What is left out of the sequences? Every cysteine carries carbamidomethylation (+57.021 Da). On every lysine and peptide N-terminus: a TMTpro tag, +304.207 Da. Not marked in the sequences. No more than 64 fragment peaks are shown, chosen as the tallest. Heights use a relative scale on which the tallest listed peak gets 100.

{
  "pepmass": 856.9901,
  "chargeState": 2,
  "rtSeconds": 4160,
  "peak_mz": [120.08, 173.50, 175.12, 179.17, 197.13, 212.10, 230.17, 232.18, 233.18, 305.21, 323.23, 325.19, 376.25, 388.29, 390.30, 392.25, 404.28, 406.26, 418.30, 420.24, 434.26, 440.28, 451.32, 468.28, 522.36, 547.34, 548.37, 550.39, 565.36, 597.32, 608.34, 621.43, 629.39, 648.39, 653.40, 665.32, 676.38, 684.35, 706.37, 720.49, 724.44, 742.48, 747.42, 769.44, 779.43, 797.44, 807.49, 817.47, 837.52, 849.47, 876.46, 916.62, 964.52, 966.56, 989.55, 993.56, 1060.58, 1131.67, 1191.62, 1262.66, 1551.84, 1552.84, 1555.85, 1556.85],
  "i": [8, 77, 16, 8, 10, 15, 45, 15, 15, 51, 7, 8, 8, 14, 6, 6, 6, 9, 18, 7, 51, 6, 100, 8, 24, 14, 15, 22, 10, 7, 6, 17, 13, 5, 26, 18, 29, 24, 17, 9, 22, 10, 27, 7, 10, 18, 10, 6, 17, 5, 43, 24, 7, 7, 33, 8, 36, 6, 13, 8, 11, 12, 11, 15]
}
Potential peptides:
1) ELEAELAMAK (99%)
PTMs: only the fixed ones; Molecular formula: C63[13C]14H131N13[15N]4O23S; Share of listed intensity explained: 45%; Cleavages seen: 9 of 9
What each peak is:
451.32: y_1 +K
522.36: y_2 +A
653.40: y_3 +M
724.44: y_4 +A
837.52: y_5 +L
966.56: y_6 +E
434.26: b_1 +E
547.34: b_2 +L
676.38: b_3 +E
747.42: b_4 +A
876.46: b_5 +E
989.55: b_6 +L
1060.58: b_7 +A
1191.62: b_8 +M
1262.66: b_9 +A
406.26: a_1
648.39: a_3
305.21: tag ion

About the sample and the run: The sample was taken from Rattus norvegicus. The peptides result from digestion with trypsin. Fragment spectra were generated by HCD and measured on Orbitrap Fusion.